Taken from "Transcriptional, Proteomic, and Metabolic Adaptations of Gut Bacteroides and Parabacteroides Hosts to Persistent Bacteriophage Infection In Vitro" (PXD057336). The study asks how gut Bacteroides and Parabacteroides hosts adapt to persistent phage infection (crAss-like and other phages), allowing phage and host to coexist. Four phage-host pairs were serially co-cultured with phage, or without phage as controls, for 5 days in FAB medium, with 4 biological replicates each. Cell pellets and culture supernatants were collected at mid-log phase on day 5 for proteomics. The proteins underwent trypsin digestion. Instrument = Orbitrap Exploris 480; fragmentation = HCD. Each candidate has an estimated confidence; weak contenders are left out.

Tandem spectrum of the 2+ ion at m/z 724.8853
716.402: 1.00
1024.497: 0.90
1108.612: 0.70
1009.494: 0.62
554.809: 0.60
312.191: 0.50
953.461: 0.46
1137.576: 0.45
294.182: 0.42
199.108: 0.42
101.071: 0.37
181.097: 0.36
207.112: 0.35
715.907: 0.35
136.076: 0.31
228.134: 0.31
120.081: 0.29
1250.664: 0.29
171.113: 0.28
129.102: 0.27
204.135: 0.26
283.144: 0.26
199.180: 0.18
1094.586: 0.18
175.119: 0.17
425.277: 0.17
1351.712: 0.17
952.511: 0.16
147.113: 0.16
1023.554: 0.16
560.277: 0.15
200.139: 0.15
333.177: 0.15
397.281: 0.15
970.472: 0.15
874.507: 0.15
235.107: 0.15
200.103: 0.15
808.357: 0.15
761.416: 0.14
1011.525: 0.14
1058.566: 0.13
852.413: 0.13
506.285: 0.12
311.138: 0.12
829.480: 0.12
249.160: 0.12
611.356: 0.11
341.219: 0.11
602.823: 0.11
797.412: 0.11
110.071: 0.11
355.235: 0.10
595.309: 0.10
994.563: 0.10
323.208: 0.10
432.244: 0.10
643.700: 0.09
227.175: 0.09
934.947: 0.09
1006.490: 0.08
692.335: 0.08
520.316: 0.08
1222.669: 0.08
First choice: PTLIATQEYVEGK
Confidence in the match: confident
Modifications: none
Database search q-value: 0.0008
Neutral mass: 1447.756 Da
Identified fragments:
147.11,y1
204.14,y2
333.18,y3
432.24,y4
595.31,y5
852.41,y7
953.46,y8
1024.50,y9
1137.58,y10
1250.66,y11
1351.71,y12
199.11,b2
312.19,b3
425.28,b4
129.10,y1-18
1006.49,y9-18
181.10,b2-18
294.18,b3-18
171.11,a2
397.28,a4
101.07,imm(Q)
136.08,imm(Y)